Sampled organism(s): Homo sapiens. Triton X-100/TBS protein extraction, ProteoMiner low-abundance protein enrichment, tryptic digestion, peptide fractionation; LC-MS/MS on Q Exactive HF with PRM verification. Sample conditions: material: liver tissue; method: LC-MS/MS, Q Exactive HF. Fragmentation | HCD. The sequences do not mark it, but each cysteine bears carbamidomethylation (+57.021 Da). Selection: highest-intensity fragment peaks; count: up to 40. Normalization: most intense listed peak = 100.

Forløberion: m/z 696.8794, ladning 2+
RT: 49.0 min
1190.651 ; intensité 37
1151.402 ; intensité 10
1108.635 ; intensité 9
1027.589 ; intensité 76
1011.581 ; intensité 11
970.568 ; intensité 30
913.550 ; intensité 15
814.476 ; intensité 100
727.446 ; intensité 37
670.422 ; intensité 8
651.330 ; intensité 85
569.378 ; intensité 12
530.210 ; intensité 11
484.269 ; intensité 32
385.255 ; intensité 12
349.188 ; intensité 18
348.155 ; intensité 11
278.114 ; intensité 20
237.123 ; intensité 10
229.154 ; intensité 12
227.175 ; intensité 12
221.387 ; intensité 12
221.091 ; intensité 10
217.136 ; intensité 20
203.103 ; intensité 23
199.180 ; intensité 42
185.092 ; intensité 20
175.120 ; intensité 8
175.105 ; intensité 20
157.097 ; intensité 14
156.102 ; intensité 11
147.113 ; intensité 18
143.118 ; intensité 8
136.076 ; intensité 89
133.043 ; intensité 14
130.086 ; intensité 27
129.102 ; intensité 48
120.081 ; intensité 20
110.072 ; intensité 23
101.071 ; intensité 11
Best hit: TTYGGVSGTAIRPI
Chance of being right: 0.99
Modifications: none | Molecular formula: C61H101N17O20 | Calculated monoisotopic mass: 1391.7409 Da | Intensity explained: 59% | Source protein: Dihydropyrimidine dehydrogenase [NADP(+)] (DPYD, Q12882) | Organism: Homo sapiens | Order taken from the database: A10-I11, P13-I14
Peak identities:
1190.651 ; intensité 37 (y12)
1151.402 ; intensité 10 (?)
1108.635 ; intensité 9 (?)
1027.589 ; intensité 76 (y11)
1011.581 ; intensité 11 (?)
970.568 ; intensité 30 (y10)
913.550 ; intensité 15 (y9)
814.476 ; intensité 100 (y8)
727.446 ; intensité 37 (y7)
670.422 ; intensité 8 (y6)
651.330 ; intensité 85 (?)
569.378 ; intensité 12 (y5)
530.210 ; intensité 11 (?)
484.269 ; intensité 32 (?)
385.255 ; intensité 12 (y3)
349.188 ; intensité 18 (?)
348.155 ; intensité 11 (b3-H2O)
278.114 ; intensité 20 (int. YGG)
237.123 ; intensité 10 (?)
229.154 ; intensité 12 (y2)
227.175 ; intensité 12 (?)
221.387 ; intensité 12 (?)
221.091 ; intensité 10 (int. YG)
217.136 ; intensité 20 (?)
203.103 ; intensité 23 (b2)
199.180 ; intensité 42 (?)
185.092 ; intensité 20 (b2-H2O)
175.120 ; intensité 8 (?)
175.105 ; intensité 20 (a2)
157.097 ; intensité 14 (int. GV)
156.102 ; intensité 11 (?)
147.113 ; intensité 18 (?)
143.118 ; intensité 8 (?)
136.076 ; intensité 89 (imm(Y))
133.043 ; intensité 14 (?)
130.086 ; intensité 27 (?)
129.102 ; intensité 48 (int. GV-CO)
120.081 ; intensité 20 (?)
110.072 ; intensité 23 (?)
101.071 ; intensité 11 (?)